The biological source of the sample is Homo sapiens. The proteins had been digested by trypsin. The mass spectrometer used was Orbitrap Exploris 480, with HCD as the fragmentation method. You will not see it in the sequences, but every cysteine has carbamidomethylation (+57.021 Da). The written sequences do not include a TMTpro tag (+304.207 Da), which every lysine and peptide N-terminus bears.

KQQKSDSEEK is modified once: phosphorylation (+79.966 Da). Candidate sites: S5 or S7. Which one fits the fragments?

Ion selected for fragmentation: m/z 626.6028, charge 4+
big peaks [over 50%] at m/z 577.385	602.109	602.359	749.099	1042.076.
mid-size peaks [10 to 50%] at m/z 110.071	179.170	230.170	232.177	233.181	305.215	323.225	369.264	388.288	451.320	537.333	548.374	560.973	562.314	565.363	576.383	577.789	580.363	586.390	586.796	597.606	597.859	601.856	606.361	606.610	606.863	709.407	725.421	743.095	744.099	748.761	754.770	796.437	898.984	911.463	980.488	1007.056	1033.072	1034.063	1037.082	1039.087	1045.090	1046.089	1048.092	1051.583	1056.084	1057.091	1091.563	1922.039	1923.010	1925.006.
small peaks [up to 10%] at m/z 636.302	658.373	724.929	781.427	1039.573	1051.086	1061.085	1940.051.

S5 fits y4 at 796.437 and y5 at 911.463; the alternative, S7, fails to. Answer: S5 (KQQKS[Phospho]DSEEK).

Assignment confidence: confident
Peak assignments: cleaved tag = 305.215 | b1++ = 369.264 | y1 = 451.320 | y2 = 580.363 | prec-H3PO4++++ = 602.109 | prec-H3PO4++++ iso1 = 602.359 | y3 = 709.407 | y4 = 796.437 | y5 = 911.463 | y6-H3PO4 = 980.488